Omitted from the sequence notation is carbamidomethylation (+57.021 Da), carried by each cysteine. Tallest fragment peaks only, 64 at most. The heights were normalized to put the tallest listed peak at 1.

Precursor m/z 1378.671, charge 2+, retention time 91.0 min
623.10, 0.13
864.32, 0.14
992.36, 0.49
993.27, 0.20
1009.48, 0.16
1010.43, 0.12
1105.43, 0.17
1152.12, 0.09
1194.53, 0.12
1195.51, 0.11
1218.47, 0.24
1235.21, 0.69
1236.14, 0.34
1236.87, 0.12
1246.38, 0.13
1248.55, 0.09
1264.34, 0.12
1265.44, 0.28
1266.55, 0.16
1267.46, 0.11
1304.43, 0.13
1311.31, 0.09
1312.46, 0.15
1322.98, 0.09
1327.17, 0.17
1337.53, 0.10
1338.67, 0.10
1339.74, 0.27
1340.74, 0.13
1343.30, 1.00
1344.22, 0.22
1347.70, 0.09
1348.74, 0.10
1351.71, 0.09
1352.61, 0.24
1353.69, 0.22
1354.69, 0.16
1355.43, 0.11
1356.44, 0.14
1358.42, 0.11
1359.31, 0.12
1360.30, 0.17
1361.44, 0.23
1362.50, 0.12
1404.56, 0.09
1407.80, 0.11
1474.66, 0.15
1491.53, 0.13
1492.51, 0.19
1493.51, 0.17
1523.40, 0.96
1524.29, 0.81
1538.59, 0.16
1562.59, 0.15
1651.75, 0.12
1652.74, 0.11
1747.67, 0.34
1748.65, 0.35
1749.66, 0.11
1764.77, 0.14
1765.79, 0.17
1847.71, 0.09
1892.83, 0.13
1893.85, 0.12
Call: QNLLQAAGNVGQASGELLQQIGESDTD
Confidence: 0.90
PTMs: none | Chemical formula: C113H186N34O46 | Monoisotopic mass: 2755.3260 Da | Explained intensity: 38% | Backbone bonds with an ion: 9 of 26 | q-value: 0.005 | Precursor neutral mass: 2755.327 Da | Order taken from the database: Q1-V10, G11-Q12, G15-E16, Q20-I21, G22-D27
Peak annotations: 623.10: y6, 864.32: y8, 992.36: y9, 993.27: y9 isotope, 1009.48: b10, 1010.43: b10 isotope, 1105.43: y10, 1194.53: b12, 1195.51: b12 isotope, 1218.47: y11, 1248.55: b13-NH3, 1265.44: b13, 1266.55: b13 isotope, 1352.61: b14, 1353.69: b14 isotope, 1404.56: y13, 1491.53: y14, 1538.59: b16, 1562.59: y15, 1651.75: b17, 1652.74: b17 isotope, 1747.67: y17, 1748.65: y17 isotope, 1764.77: b18, 1765.79: b18 isotope, 1892.83: b19, 1893.85: b19 isotope

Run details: Protease for the digest: trypsin. The spectra were recorded with CID fragmentation. Low-resolution MS/MS; allow 0.5 m/z on fragment masses.